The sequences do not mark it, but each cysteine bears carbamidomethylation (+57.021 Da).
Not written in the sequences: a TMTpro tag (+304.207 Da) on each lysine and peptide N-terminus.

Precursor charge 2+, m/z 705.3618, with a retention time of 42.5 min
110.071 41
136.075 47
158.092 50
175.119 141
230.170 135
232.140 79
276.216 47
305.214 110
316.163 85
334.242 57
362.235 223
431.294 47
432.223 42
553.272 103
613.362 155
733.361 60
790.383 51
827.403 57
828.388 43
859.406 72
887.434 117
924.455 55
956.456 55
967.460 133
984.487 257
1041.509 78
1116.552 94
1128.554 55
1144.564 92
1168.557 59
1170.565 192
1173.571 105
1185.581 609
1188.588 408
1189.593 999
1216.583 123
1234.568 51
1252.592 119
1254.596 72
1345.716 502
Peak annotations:
984.49 y10-CH4SO
362.24 b1
613.36 b4
175.12 y1
887.43 y9-CH4SO
305.21 whole tag
553.27 y5
316.16 y3-NH3
232.14 y2
733.36 y7-CH4SO
334.24 a1
790.38 y8-CH4SO
158.09 y1-NH3
136.08 imm. Y
431.29 a2
Best match: GPPGPM[Oxidation]GYTGR [75%]; else GPPGP[Oxidation]MGYTGR [20%]
The site of the modification is ambiguous.
Protein: Collagen alpha-2(XI) chain (Col11a2, Q64739)
Protein positions: 487-497
Observed mass: 1408.709 Da

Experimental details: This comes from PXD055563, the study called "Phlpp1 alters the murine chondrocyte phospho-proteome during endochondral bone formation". The sample was prepared from Mus musculus. Sample conditions: material: chondrocytes; extract: total protein (unenriched); fraction: 10. Proteins were cut into peptides with trypsin. Recorded on Orbitrap Fusion Lumos.